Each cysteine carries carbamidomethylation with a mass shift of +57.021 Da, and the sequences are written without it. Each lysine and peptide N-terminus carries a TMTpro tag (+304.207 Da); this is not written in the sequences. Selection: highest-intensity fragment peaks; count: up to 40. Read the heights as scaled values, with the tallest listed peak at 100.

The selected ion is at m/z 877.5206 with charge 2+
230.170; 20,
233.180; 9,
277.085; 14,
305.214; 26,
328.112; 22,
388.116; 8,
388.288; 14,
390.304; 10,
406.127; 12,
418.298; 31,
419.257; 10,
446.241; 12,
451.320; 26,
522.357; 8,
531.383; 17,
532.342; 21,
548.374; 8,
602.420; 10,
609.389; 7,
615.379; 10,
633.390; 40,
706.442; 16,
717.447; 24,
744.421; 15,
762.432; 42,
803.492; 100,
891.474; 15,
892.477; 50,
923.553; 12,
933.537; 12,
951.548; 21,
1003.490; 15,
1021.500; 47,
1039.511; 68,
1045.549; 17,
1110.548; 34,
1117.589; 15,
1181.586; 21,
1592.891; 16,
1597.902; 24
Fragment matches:
y(1)+ +K	451.320
y(2)+ +A	522.357
y(3)+ +S	609.389
y(4)+ +P	706.442
y(5)+ +P	803.492
b(1)+ +L	418.298
b(2)+ +L	531.383
b(3)+ +A	602.420
b(4)+ +D	717.447
b(6)+ +SF	951.548
b(6)-H2O+	933.537
a(1)+	390.304
a(6)+	923.553
cleaved tag	305.214
Peptide call: LLADSFPPSAK
Confidence: 0.99
Formula: C69[13C]14H134N14[15N]4O22
Mass error: -0.3 ppm
Intensity explained: 36%
Bond coverage: 9 of 10
Protein match: Talin-1 isoform X1 (TLN1, A0A9F2WIY9)

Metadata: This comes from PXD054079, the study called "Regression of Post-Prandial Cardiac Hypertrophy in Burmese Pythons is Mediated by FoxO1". Material from Python bivittatus was analysed. Recorded for this sample: material: heart ventricle tissue; mixed: pooled feeding timepoints (TMT multiplex). The protease here was trypsin. Mass spectrometer: Q Exactive HF-X. Where isotope peaks gave a fragment's charge, it was converted to its singly charged m/z.